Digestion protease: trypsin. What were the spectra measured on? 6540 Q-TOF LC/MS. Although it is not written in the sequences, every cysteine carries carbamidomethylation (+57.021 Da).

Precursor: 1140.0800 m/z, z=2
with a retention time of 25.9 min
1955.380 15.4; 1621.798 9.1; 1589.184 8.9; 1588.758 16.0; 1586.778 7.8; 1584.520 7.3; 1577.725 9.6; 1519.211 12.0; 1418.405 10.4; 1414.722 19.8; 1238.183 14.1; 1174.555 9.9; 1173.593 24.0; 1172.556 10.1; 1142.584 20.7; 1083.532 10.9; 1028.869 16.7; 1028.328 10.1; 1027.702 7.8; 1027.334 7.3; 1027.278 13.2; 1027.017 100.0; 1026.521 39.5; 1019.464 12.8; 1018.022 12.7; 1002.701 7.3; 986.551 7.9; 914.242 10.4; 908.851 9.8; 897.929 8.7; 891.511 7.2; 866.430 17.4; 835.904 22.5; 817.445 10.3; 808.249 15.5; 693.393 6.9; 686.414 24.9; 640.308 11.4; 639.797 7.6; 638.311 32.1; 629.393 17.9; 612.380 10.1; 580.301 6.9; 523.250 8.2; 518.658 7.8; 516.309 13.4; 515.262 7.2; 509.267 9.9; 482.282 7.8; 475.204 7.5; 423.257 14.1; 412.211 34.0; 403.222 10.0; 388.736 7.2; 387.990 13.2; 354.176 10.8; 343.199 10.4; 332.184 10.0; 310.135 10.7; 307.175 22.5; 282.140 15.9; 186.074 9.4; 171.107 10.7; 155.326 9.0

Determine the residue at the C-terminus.
The residue is lysine (K).

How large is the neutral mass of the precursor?
It is 2278.145 Da, since (m/z − 1.00728) × 2 gives that value.

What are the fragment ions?
1026.521 y21++, 412.211 int. PSNL, 686.414 y7, 307.175 b3-H2O, 1414.722 y14, 629.393 y6, 282.140 int. PPS, 516.309 y5, 1018.022 y21-NH3++, 817.445 y8, 612.380 y6-NH3, 332.184 y3, 403.222 y4, 509.267 b5, 1586.778 y16, 693.393 b7, 580.301 b6

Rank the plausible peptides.
#1 NLPPSAIGDPSNLDAMGLLAANK (confident, 99%)

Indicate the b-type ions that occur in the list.
b5, b6 and b7.

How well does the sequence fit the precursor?
Calculated m/z: 1140.0886; error: -7.6 ppm.

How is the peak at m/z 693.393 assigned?
The ion at m/z 693.393 is b7, corresponding to the first 7 residues (NLPPSAI), charge 1+.

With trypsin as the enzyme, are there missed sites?
Missed cleavages: none.